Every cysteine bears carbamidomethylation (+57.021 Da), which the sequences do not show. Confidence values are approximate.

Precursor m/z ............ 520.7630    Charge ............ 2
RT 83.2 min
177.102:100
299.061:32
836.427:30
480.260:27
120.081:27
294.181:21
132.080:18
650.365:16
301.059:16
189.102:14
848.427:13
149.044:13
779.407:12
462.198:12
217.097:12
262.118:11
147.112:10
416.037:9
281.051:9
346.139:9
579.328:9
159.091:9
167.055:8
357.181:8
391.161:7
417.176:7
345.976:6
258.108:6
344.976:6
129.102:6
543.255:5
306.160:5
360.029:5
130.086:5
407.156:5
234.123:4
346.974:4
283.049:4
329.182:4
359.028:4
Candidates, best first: {"TMGTAERFK": 0.95}
Modified residues: none | Formula: C44H73N13O14S | Theoretical neutral mass: 1039.5121 Da | Precursor mass error: -0.6 ppm | Share of listed intensity explained: 23% | Bond coverage: 4 of 8 | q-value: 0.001 | Measured neutral mass: 1039.511 Da | Stretches of unproven order: T1-T4, E6-R7
Ions assigned:
147.112 → y1
294.181 → y2
579.328 → y4
650.365 → y5
391.161 → b4
462.198 → b5
129.102 → y1-H2O
130.086 → y1-NH3
262.118 → a3
120.081 → imm F

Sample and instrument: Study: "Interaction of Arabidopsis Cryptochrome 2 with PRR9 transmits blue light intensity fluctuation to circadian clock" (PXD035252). The analysed material came from Arabidopsis thaliana. Protein cleavage by trypsin. MS2 spectra: HCD, acquired on Orbitrap Fusion Lumos.